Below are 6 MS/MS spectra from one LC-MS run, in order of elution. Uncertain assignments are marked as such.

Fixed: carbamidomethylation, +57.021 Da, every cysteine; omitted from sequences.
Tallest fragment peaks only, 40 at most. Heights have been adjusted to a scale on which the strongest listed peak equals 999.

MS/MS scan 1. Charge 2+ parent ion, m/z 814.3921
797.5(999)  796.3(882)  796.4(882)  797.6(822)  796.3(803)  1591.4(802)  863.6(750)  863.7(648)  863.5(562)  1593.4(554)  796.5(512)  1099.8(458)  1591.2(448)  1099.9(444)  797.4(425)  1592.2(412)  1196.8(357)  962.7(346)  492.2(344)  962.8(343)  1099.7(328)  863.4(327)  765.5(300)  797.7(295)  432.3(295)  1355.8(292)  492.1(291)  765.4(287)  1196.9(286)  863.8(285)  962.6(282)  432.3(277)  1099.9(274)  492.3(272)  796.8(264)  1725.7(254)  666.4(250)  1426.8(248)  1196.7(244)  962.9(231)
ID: ASGAGGQHVNTTDSAVR [90%]
Matched intensity: 16%
Cleavages seen: 4 of 16
Annotated peaks: 432.3 [y4] | 666.4 [b8] | 765.5 [b9] | 863.6 [y8] | 962.7 [y9] | 1099.8 [y10] | 1196.8 [b13]

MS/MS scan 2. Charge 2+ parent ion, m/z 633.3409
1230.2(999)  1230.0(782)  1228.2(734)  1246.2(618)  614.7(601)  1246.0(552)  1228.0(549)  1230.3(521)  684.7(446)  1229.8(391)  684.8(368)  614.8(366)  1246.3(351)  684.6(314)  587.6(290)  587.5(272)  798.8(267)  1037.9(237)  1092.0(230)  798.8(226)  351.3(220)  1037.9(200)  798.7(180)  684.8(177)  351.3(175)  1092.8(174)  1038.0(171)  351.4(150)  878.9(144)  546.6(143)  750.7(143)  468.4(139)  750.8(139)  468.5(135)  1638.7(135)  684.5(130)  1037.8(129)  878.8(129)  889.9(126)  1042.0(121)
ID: [Gln->pyro-Glu]-QLKDNPPITEK [90%]
Matched intensity: 11%
Cleavages seen: 5 of 10
Annotated peaks: 468.4 [b4] | 587.6 [y5] | 684.7 [y6] | 798.8 [y7] | 889.9 [b8] | 1042.0 [y9]

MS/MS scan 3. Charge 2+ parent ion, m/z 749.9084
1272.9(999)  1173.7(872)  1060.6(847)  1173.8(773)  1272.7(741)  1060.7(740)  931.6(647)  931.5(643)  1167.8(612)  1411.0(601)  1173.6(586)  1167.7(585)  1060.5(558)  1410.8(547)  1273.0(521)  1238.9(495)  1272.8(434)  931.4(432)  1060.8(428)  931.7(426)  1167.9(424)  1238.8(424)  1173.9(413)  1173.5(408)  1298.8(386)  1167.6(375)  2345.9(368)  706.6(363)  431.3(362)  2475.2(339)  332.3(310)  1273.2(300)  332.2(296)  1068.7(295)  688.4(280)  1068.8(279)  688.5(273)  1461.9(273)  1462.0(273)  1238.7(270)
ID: LIVLENEEQVANK [99%]
Matched intensity: 30%
Cleavages seen: 8 of 12
Annotated peaks: 332.3 [y3] | 431.3 [y4] | 688.4 [y6] | 931.6 [y8] | 1060.6 [y9] | 1068.7 [b9] | 1167.8 [b10] | 1173.7 [y10] | 1238.9 [b11] | 1272.9 [y11]

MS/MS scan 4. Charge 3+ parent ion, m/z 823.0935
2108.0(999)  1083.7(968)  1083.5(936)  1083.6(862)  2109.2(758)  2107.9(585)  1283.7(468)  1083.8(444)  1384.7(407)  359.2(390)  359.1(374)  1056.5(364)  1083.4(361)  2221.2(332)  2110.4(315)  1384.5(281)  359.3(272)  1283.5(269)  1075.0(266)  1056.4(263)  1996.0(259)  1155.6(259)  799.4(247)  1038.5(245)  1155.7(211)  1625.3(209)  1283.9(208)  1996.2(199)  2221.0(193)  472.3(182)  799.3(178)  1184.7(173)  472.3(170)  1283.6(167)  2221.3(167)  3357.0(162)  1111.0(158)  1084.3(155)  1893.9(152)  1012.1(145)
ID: VEVVEENASVVGATPVSNDVLPSR [90%]
Matched intensity: 33%
Cleavages seen: 6 of 23
Annotated peaks: 359.2 [y3] | 472.3 [y4] | 799.3 [b7 or y16++] | 1012.1 [y20-H2O++] | 1038.5 [b10-H2O] | 1056.5 [b10] | 1083.7 [y10] | 1111.0 [y22-H2O++] | 1155.6 [b11] | 1184.7 [y11 or y23++] | 1283.7 [b13] | 1384.7 [b14] | 1893.9 [y19-H2O] | 1996.0 [b20] | 2221.0 [y22-H2O]

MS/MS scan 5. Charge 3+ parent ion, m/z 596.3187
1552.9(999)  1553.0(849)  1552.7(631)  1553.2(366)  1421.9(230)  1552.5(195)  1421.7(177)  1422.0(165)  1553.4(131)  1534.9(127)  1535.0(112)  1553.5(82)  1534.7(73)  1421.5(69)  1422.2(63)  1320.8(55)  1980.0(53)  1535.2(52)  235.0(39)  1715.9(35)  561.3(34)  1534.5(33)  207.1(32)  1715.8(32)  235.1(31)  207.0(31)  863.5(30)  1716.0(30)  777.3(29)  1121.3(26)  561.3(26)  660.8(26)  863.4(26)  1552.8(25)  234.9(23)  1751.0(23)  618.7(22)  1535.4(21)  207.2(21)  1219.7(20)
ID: AYMTTAIALYDAINKK [90%]
Matched intensity: 32%
Cleavages seen: 5 of 15
Annotated peaks: 207.1 [a2] | 235.0 [b2] | 660.8 [y12++] | 777.3 [y14++] | 1219.7 [y11] | 1320.8 [y12] | 1421.9 [y13] | 1534.9 [y14-H2O] | 1552.9 [y14] | 1715.9 [y15]

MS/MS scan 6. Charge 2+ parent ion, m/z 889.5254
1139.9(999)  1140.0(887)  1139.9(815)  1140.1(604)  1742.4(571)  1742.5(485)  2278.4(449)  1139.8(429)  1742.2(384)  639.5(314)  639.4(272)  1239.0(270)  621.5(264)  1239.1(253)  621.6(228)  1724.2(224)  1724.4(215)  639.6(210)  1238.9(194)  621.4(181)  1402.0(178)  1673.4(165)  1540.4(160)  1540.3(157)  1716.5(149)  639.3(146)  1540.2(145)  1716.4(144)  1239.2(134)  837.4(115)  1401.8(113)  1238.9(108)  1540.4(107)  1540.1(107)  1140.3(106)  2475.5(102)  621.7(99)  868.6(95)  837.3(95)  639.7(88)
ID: HTTSLVPIIITDLNIK [60%]
Annotated peaks: 621.5 [b6-H2O] | 639.5 [b6] | 1139.9 [y10] | 1239.0 [y11] | 1540.4 [y14]

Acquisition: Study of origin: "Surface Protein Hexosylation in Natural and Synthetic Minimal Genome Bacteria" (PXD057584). Species in the dataset: Mycoplasmoides genitalium G37 and Mycoplasma mycoides subsp. capri str. GM12. The study tests whether the surface protein hexosylation system, which uses hexoses cleaved from exogenous oligosaccharides, is conserved in minimal-genome mycoplasmas, including the synthetic minimal bacterium JCVI-Syn3A. Membrane-enriched proteins were digested and analysed by LC-MS/MS to find hexosylated peptides and sites. Experimental condition: strain: JCVI-Syn3A; material: membrane-enriched cell fraction; genotype: synthetic minimal genome; medium: SP4 medium with 3 mg/mL maltose; time: stationary phase; extract: trypsin/Lys-C digest, C18 cleanup. For digestion, trypsin was used. Which instrument? LTQ Orbitrap Velos Pro. The fragment scans are low resolution (about ±0.5 m/z).